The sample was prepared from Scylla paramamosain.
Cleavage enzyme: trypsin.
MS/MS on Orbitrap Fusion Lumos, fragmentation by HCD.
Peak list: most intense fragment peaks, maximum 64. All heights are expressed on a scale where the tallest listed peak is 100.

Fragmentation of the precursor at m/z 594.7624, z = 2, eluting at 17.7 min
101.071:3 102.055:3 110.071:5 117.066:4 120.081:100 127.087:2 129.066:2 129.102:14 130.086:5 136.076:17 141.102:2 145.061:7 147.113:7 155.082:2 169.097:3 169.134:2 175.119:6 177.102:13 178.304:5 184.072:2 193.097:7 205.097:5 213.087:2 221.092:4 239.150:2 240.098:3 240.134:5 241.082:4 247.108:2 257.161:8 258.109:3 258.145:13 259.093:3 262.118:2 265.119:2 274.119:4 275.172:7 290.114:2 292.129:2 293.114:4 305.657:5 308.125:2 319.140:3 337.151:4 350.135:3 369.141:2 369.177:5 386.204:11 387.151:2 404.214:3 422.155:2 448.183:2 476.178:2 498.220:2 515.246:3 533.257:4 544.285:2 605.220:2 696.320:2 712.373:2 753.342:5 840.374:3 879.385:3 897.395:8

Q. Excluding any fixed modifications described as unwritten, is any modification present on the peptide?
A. Modifications to report: none.

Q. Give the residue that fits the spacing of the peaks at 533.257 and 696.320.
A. Taking the difference yields 163.063, in agreement with tyrosine (Y), residue mass 163.063.

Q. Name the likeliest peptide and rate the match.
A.
1. SGFGSGYEEQK (very high)

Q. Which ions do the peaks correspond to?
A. 101.071 (imm(Q)) | 102.055 (imm(E)) | 117.066 (a2) | 120.081 (imm(F)) | 129.102 (y1-H2O) | 130.086 (y1-NH3) | 136.076 (imm(Y)) | 145.061 (b2) | 147.113 (y1) | 177.102 (internal GF-CO) | 193.097 (internal GY-CO) | 205.097 (internal GF) | 221.092 (internal GY) | 240.098 (internal EQ-H2O) | 241.082 (internal EE-H2O) | 257.161 (y2-H2O) | 258.109 (internal EQ) | 258.145 (y2-NH3) | 259.093 (internal EE) | 262.118 (internal GFG) | 265.119 (internal YE-CO) | 274.119 (b3-H2O) | 275.172 (y2) | 290.114 (internal SGY-H2O) | 292.129 (b3) | 293.114 (internal YE) | 308.125 (internal SGY) | 350.135 (internal GYE) | 369.141 (internal EEQ-H2O) | 386.204 (y3-H2O) | 387.151 (internal EEQ) | 404.214 (y3) | 422.155 (internal YEE) | 515.246 (y4-H2O) | 533.257 (y4) | 696.320 (y5) | 753.342 (y6) | 840.374 (y7) | 879.385 (y8-H2O) | 897.395 (y8)

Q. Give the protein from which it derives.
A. Chitin-binding type-4 domain-containing protein (O3P69_002488, A0AAW0UNA1), residues 223 to 233.

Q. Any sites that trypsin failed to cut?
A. None.